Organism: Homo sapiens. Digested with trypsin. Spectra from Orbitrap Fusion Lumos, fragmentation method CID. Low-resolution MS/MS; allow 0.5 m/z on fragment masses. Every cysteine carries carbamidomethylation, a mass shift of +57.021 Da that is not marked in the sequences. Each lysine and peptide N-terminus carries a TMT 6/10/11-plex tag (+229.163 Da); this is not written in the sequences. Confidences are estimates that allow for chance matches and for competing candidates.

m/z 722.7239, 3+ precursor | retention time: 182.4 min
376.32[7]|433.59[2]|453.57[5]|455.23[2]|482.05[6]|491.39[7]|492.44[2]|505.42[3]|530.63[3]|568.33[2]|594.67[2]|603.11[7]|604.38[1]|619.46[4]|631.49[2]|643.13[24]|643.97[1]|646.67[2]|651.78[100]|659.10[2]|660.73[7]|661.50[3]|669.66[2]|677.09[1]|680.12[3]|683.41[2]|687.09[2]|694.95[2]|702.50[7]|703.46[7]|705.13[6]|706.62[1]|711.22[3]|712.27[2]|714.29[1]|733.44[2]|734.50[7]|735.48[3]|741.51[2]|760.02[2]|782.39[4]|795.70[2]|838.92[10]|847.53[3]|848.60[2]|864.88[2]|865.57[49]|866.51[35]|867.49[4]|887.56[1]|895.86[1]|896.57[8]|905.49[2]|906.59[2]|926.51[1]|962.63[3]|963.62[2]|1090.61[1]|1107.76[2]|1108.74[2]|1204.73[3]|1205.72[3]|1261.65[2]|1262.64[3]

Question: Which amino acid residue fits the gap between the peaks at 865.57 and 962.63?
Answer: Observed difference: 97.06. Matching residue: proline (P). Residue mass: 97.05.

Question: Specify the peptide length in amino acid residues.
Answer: Residue count: 14.

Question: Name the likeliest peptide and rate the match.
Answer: IEVMYPPPYLDNEK, 0.99

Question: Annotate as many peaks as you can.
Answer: y1 = 376.32, y2 = 505.42, y8(2+) = 603.11, y3 = 619.46, y9-NH3(2+) = 643.13, y9(2+) = 651.78, b4 = 702.50, y4 = 734.50, y4 isotope = 735.48, y12-H2O(2+) = 838.92, b5 = 865.57, b5 isotope = 866.51, b6 = 962.63, y8 = 1204.73

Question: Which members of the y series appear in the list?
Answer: y1, y2, y3, y4, y8 and y9.

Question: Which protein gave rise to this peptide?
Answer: T-cell-specific surface glycoprotein CD28 (CD28, P10747), residues 114 to 127.

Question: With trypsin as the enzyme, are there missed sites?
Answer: Zero.